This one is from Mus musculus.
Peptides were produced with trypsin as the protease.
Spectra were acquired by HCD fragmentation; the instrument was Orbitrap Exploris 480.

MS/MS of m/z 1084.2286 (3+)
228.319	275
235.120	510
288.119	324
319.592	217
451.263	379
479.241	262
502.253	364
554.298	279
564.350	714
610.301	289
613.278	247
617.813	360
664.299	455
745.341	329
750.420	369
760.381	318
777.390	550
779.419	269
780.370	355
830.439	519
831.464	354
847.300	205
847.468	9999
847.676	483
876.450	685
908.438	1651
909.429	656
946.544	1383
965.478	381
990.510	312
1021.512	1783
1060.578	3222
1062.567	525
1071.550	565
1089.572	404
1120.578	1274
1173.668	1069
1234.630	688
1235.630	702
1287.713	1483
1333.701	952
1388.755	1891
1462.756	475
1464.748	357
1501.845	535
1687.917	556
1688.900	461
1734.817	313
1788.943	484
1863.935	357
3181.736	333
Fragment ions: y3+ +YIR = 451.263, y4+ +L = 564.350, y6+ +GE = 750.420, y7+ +P = 847.468, y8+ +V = 946.544, y9+ +N = 1060.578, y10+ +L = 1173.668, y11+ +N = 1287.713, y12+ +T = 1388.755, y13+ +L = 1501.845, y15+ +GE = 1687.917, y16+ +T = 1788.943, b4+ = 479.241, b7+ +TEA = 780.370, b8+ +Q = 908.438, b9+ +I = 1021.512, b10+ +V = 1120.578, b11+ +N = 1234.630, b11++ = 617.813, b12+ +V = 1333.701, b13+ +E = 1462.756, y7-NH3+ = 830.439, b9-H2O++ = 502.253, int(PH) = 235.120, int(ETG) = 288.119, b11+ isotope = 1235.630
First choice: IMPHTEAQIVNVETGELTNLNVPGELYIR, 0.99
PTMs: none | Molecular formula: C143H232N38O46S | Calculated mass: 3249.6704 Da | Intensity explained: 77% | Bonds covered: 19 of 28 | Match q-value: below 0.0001 | Protein match: Medium-chain acyl-CoA ligase ACSF2, mitochondrial (Acsf2, Q8VCW8) | Organism: Mus musculus | Order not shown by the fragments: I1-H4, T5-A7, G15-E16, G24-E25, Y27-R29